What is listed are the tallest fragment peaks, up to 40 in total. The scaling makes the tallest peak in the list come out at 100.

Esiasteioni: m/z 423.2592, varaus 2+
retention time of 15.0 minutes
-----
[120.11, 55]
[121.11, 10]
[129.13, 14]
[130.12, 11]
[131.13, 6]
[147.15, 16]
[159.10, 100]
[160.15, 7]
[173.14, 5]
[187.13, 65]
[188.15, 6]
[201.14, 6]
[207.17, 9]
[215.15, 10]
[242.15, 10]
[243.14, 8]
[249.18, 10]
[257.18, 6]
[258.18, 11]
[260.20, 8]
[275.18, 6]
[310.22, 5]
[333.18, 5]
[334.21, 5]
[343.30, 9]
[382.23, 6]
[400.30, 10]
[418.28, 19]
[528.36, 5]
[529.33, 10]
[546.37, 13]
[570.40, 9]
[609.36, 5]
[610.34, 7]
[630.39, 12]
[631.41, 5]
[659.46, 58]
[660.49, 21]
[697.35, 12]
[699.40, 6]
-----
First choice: SVLQSALK (confidence 99%)
Monoisotopic mass: 844.5018 Da; Precursor mass error: +2.4 ppm; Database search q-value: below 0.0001; Observed mass: 844.504 Da; Order not shown by the fragments: S1-V2, S5-A6
Peak labels: {"147.15": "y1+", "260.20": "y2+", "418.28": "y4+", "546.37": "y5+", "659.46": "y6+", "187.13": "b2+", "699.40": "b7+", "129.13": "y1-H2O+", "242.15": "y2-H2O+", "528.36": "y5-H2O+", "529.33": "y5-NH3+", "159.10": "a2+", "400.30": "y4-H2O+ or a4+", "660.49": "y6+ 13C"}

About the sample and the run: Organism(s): Nitrosopumilus maritimus SCM1. Experimental condition: strain: SCM1; material: whole cells; medium: trace metal clean medium with 1 mM ammonia. Digestion of the proteins employed trypsin. Spectra from Orbitrap Fusion. Fragment tolerance: 0.5 m/z.